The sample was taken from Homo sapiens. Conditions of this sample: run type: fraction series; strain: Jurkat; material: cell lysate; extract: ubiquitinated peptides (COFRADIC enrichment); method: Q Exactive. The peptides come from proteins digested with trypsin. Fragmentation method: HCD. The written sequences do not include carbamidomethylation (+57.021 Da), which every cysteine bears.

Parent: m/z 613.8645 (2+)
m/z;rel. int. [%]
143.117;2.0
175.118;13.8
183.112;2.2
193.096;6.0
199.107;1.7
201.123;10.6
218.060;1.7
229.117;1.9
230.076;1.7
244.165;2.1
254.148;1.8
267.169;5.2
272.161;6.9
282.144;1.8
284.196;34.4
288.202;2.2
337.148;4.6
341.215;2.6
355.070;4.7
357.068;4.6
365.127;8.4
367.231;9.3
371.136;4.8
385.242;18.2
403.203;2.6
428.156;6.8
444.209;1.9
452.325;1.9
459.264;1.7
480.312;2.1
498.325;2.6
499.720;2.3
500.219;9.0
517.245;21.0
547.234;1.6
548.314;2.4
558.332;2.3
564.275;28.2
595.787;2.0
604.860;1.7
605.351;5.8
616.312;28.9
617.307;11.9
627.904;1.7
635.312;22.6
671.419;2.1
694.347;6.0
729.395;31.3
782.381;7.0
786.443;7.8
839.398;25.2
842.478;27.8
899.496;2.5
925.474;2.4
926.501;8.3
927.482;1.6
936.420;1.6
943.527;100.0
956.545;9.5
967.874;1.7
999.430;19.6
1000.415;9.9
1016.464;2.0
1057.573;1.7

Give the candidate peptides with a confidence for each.
[+42.0106]-LKTLLVNNNR
Match probability: 0.98
Could also be: none in contention

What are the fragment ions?
y1+ at 175.118 | y3+ at 403.203 | y4+ at 517.245 | y5+ at 616.312 | y6+ at 729.395 | y7+ at 842.478 | y8+ at 943.527 | b2+ at 284.196 | b3+ at 385.242 | b4+ at 498.325 | y4-NH3+ at 500.219 | y8-NH3+ at 926.501 | b2-NH3+ at 267.169 | b3-H2O+ at 367.231 | b4-H2O+ at 480.312 | p-H2O++ at 604.860 | p-NH3++ at 605.351

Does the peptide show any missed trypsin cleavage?
No cut occurred after K2, so the count is 1.